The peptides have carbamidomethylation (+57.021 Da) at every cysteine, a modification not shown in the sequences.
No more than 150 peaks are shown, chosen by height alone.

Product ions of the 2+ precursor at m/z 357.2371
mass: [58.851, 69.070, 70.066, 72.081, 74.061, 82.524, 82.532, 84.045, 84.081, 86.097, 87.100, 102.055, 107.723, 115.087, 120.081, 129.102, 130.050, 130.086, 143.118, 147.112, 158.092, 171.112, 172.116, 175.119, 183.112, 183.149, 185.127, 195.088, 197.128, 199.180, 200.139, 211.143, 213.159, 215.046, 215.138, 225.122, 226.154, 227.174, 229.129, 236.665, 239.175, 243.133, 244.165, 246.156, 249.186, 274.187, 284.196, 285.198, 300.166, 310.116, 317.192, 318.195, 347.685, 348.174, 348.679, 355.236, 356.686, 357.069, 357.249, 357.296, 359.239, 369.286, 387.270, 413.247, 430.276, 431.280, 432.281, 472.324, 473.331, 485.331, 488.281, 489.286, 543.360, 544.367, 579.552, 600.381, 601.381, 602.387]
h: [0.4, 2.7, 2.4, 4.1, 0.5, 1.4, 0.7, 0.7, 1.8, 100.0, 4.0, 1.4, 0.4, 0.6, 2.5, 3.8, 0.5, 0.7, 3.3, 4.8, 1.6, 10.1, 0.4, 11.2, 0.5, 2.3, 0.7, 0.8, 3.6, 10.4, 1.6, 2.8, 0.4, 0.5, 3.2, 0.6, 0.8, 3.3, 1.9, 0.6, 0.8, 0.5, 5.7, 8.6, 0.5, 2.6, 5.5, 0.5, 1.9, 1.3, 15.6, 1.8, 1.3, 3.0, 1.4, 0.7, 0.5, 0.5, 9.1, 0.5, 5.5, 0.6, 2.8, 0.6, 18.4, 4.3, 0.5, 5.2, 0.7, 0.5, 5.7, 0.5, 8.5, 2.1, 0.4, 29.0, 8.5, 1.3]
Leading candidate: IGLIAAR
Certainty: near certain, 99%
Theoretical neutral mass: 712.4596 Da
Error: +0.1 ppm
Bonds covered: 6 of 6
Source protein: Large ribosomal subunit protein uL2 (100118050, K7IWL3)
Position in protein: 235-241
Taxon: Nasonia vitripennis
Order taken from the database: none
Peak labels: y1 = 175.12, y2 = 246.16, y3 = 317.19, y4 = 430.28, y5 = 543.36, y6 = 600.38, b2 = 171.11, b3 = 284.20, y1-NH3 = 158.09, y2-NH3 = 229.13, y3-NH3 = 300.17, y4-NH3 = 413.25, a2 = 143.12, int. IA = 185.13, int. LI-CO = 199.18, int. LI = 227.17, int. GLIA = 355.24, Imm-L/I = 86.10, Imm-L/I isotope = 87.10, b2 isotope = 172.12, b3 isotope = 285.20, y3 isotope = 318.20, y4 isotope = 431.28, y4 2nd isotope = 432.28, y5 isotope = 544.37, y6 isotope = 601.38, y6 2nd isotope = 602.39

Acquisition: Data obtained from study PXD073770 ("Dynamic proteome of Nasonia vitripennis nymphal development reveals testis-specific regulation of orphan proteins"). Taxon: Nasonia vitripennis. enzyme=trypsin. The measurements were made on Q Exactive HF.